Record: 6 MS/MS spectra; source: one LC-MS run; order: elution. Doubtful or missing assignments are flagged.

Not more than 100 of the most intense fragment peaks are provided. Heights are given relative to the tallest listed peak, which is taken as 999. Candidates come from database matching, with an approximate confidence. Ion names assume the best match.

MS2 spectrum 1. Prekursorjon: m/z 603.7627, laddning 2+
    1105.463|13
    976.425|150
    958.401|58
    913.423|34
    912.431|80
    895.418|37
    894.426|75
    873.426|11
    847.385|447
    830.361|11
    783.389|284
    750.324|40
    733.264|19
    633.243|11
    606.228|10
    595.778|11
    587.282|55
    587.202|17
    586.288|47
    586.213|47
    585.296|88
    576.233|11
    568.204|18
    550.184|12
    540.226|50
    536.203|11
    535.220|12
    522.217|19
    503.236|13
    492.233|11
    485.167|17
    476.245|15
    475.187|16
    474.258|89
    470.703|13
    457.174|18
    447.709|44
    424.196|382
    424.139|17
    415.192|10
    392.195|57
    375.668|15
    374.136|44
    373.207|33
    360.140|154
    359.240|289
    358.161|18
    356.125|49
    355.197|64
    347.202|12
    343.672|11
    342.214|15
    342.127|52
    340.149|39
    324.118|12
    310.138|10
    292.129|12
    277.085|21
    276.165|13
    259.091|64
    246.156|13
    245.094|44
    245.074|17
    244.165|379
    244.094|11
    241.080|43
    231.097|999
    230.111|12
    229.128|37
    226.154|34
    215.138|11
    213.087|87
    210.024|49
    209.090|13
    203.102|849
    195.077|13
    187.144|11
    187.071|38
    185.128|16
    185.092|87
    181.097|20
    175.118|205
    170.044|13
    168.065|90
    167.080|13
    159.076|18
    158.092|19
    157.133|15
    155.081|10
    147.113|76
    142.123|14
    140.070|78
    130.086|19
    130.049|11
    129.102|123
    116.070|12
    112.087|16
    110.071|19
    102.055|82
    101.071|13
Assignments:
147.11	y1
244.17	y2
373.21	y3
474.26	y4
750.32	y6
375.67	y6(2+)
847.39	y7
424.20	y7(2+)
976.43	y8
1105.46	y9
231.10	b2
360.14	b3
733.26	b6
129.10	y1-H2O
130.09	y1-NH3
226.15	y2-H2O
355.20	y3-H2O
343.67	y6-CH4SO(2+)
783.39	y7-CH4SO
830.36	y7-NH3
392.20	y7-CH4SO(2+)
415.19	y7-H2O(2+)
912.43	y8-CH4SO
213.09	b2-H2O
342.13	b3-H2O
540.23	b5-CH4SO
586.21	b5-H2O
203.10	a2
241.08	EE-H2O internal
245.09	PM[Oxidation] internal
259.09	EE internal
277.09	M[Oxidation]E internal
356.13	EPM[Oxidation]-H2O internal
374.14	EPM[Oxidation] internal
475.19	PM[Oxidation]ET internal
102.06	E immonium
Possible sequences:
1) TEEPM[Oxidation]ETEPK | confident, 99%

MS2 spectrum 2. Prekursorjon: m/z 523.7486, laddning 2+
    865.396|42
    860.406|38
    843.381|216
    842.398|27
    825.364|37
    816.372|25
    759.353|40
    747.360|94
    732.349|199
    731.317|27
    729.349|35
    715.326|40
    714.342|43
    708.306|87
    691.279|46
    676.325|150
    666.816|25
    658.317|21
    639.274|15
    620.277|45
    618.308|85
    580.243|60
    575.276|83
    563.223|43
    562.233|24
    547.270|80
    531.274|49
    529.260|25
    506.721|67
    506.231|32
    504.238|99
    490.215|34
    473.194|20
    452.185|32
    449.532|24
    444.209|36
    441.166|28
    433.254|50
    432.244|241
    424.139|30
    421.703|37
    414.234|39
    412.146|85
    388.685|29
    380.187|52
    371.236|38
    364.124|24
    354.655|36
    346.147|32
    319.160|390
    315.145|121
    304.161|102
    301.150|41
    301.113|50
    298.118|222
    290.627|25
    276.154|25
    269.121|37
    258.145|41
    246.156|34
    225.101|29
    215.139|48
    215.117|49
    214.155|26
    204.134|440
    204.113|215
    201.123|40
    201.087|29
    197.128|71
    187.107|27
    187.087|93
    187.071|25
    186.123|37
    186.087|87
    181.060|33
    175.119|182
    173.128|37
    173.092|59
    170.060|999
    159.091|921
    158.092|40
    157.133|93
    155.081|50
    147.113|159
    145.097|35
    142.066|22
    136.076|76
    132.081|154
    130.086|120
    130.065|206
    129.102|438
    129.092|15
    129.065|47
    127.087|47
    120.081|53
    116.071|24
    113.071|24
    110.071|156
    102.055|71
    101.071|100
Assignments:
147.11	y1
204.13	y2
319.16	y3
432.24	y4
547.27	y5
618.31	y6
732.35	y7
860.41	y8
315.15	b2
129.10	y1-H2O
130.09	y1-NH3
186.12	y2-H2O
187.11	y2-NH3
301.15	y3-H2O
414.23	y4-H2O
529.26	y5-H2O
714.34	y7-H2O
715.33	y7-NH3
842.40	y8-H2O
843.38	y8-NH3
421.70	y8-H2O(2+)
298.12	b2-NH3
301.11	NAD internal
101.07	Q immonium
159.09	W immonium
Possible sequences:
1) WQNADLN[Deamidated]GK | confident, 99%

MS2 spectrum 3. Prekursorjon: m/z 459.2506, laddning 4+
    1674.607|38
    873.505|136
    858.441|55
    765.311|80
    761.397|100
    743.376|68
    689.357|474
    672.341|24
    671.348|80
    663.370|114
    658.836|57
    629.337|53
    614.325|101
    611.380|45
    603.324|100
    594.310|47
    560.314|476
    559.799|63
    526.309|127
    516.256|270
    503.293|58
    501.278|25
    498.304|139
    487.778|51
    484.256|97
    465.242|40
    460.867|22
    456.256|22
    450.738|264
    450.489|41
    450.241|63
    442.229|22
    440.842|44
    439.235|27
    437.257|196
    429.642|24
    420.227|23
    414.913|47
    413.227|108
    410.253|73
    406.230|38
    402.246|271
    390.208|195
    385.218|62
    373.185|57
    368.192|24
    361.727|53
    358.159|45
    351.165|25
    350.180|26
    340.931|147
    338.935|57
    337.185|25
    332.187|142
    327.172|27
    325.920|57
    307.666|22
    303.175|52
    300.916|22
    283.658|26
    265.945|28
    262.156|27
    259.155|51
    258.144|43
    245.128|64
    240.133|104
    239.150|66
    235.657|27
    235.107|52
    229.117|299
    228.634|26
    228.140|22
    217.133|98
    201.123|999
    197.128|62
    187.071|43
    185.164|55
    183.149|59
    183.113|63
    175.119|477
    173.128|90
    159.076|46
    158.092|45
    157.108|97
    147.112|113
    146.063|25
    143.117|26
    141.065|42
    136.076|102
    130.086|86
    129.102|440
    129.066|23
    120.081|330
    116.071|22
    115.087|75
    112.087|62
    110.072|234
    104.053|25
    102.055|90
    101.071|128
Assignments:
175.12	y1
413.23	y3
526.31	y4
663.37	y5
332.19	y5(2+)
873.51	y7
437.26	y7(2+)
487.78	y8(2+)
559.80	y10(2+)
603.32	y11(2+)
501.28	b4
629.34	b5
157.11	y1-H2O
158.09	y1-NH3
594.31	y11-H2O(2+)
658.84	y12-NH3(2+)
239.15	b2-H2O
240.13	b2-NH3
120.08	b2-H2O(2+)
337.19	b3-NH3
484.26	b4-NH3
350.18	b6-NH3(2+)
101.07	a1
373.19	PFQ internal
110.07	H immonium
112.09	R-NH3 immonium
Possible sequences:
1) QKPFQSGSTPLHLTHR | confident, 99%

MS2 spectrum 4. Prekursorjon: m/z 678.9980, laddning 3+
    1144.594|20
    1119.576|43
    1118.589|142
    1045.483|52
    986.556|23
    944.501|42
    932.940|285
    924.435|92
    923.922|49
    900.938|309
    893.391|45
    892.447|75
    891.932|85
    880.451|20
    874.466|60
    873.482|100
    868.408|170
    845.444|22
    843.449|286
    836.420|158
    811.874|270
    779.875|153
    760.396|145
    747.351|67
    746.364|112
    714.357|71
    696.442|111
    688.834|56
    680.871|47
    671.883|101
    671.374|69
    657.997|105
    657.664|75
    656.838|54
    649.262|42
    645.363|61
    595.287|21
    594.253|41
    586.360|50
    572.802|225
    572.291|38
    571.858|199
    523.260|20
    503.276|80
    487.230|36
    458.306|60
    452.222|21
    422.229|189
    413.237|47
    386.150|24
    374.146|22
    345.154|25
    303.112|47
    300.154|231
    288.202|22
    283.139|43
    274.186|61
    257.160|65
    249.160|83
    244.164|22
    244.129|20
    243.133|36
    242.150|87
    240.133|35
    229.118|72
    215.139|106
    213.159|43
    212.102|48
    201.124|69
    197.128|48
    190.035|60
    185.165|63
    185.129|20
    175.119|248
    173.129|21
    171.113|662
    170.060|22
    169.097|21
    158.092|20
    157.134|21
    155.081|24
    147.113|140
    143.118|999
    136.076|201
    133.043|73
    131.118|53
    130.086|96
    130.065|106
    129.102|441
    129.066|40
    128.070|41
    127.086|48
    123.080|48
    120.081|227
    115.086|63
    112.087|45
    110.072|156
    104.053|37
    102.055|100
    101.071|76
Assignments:
175.12	y1
274.19	y2
458.31	y4
586.36	y5
843.45	y7
422.23	y7(2+)
688.83	y11(2+)
746.36	y12(2+)
811.87	y13(2+)
868.41	y14(2+)
932.94	y15(2+)
171.11	b2
300.15	b3
413.24	b4
1045.48	b9
523.26	b9(2+)
158.09	y1-NH3
257.16	y2-NH3
487.23	y8-NH3(2+)
656.84	y11-CH4SO(2+)
714.36	y12-CH4SO(2+)
779.88	y13-CH4SO(2+)
836.42	y14-CH4SO(2+)
900.94	y15-CH4SO(2+)
923.92	y15-H2O(2+)
924.44	y15-NH3(2+)
143.12	a2
657.66	precursor-CH4SO(3+)
157.13	AL-CO internal
185.13	AL internal
185.17	LV-CO internal
201.12	VE-CO internal
213.16	LV internal
215.14	EL-CO internal
229.12	VE internal
243.13	EL internal
386.15	PC[Carbamidomethyl]Q internal
101.07	Q immonium
102.06	E immonium
104.05	M immonium
112.09	R-NH3 immonium
133.04	C(cam) immonium
658.00	precursor-CH4SO(3+) 13C
Possible sequences:
1) AVELMDRTEM[Oxidation]PC[Carbamidomethyl]QALVR | confident, 99%

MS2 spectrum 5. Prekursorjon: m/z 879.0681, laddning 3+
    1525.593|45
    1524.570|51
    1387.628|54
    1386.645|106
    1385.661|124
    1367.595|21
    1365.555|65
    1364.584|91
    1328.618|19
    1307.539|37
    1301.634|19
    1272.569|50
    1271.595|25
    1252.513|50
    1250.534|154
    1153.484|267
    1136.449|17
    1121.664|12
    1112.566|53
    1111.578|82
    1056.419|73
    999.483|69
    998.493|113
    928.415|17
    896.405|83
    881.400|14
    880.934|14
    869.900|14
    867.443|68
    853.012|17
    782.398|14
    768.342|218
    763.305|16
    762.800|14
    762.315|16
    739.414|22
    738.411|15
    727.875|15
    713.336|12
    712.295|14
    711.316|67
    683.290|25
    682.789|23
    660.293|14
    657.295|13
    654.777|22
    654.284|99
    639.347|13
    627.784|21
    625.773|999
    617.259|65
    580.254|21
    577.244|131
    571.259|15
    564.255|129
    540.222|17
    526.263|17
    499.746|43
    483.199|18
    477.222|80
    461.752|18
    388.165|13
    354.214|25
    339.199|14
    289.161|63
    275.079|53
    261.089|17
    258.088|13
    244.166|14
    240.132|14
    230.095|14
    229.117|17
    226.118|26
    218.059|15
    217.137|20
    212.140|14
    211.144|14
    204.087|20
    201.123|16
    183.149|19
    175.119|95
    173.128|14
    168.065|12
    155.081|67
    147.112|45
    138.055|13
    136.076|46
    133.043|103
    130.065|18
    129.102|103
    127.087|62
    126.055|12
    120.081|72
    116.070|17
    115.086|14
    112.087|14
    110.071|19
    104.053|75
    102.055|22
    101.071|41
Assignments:
175.12	y1
289.16	y2
477.22	y4
564.26	y5
711.32	y6
768.34	y7
896.41	y8
1056.42	y9
1153.48	y10
577.24	y10(2+)
1250.53	y11
625.77	y11(2+)
1307.54	y12
654.28	y12(2+)
1364.58	y13
682.79	y13(2+)
762.80	y14(2+)
211.14	b2
339.20	b3
639.35	b6
738.41	b7
867.44	b8
998.49	b9
499.75	b9(2+)
1111.58	b10
1271.60	b11
1328.62	b12
1385.66	b13
1136.45	y10-NH3
617.26	y11-NH3(2+)
627.78	b11-NH3(2+)
183.15	a2
127.09	GP-CO internal
155.08	GP internal
201.12	VE-CO internal
218.06	C[Carbamidomethyl]G internal
226.12	PQ internal
229.12	VE internal
230.10	PC[Carbamidomethyl]-CO internal
258.09	PC[Carbamidomethyl] internal
261.09	EM internal
275.08	C[Carbamidomethyl]GG internal
354.21	PQK internal
388.17	LC[Carbamidomethyl]GG internal
483.20	PPC[Carbamidomethyl]Q internal
526.26	PQKGD internal
540.22	PPC[Carbamidomethyl]QG internal
101.07	Q immonium
102.06	E immonium
104.05	M immonium
112.09	R-NH3 immonium
120.08	F immonium
133.04	C(cam) immonium
683.29	y13(2+) 13C
763.31	y14(2+) 13C
Possible sequences:
1) LPQKGDVEMLC[Carbamidomethyl]GGPPC[Carbamidomethyl]QGFSGMNR | confident, 99%

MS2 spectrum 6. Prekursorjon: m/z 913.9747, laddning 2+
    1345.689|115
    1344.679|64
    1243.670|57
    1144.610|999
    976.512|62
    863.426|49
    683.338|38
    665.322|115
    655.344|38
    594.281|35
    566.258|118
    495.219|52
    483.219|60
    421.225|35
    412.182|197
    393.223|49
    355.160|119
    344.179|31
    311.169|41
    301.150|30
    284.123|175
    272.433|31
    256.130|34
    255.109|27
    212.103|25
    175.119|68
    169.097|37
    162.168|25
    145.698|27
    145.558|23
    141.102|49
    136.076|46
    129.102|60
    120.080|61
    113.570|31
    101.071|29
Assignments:
175.12	y1
393.22	y3
863.43	y7
976.51	y8
1144.61	y10
1243.67	y11
169.10	b2
355.16	b4
483.22	b5
683.34	b7
566.26	b6-H2O
665.32	b7-H2O
141.10	a2
655.34	a7
284.12	PGE internal
412.18	PGEQ internal
101.07	Q immonium
120.08	F immonium
Possible sequences:
1) APGEQTVPALNLQN[Deamidated]AFR | possible, 60%
2) APGEQTVPALN[Deamidated]LQNAFR | unlikely, 20%
3) APGEQTVPALNLQ[Deamidated]NAFR | unlikely, 15%
The doubt is over which residue is modified.

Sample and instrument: Species sampled: Homo sapiens. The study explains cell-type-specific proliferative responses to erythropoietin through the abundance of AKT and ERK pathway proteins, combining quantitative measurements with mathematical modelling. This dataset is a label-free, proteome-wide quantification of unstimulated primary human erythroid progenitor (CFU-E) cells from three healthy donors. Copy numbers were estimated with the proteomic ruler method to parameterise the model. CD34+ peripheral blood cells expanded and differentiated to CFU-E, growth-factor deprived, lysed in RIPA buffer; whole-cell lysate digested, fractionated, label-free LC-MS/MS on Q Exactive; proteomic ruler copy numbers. Recorded for this sample: strain: primary erythroid progenitor (CFU-E) cells; material: whole cell lysate; clinical group: healthy donor; treatment: unstimulated, growth factor deprived; method: label-free LC-MS/MS, Q Exactive. Peptides were produced with trypsin as the protease. Fragmentation by HCD.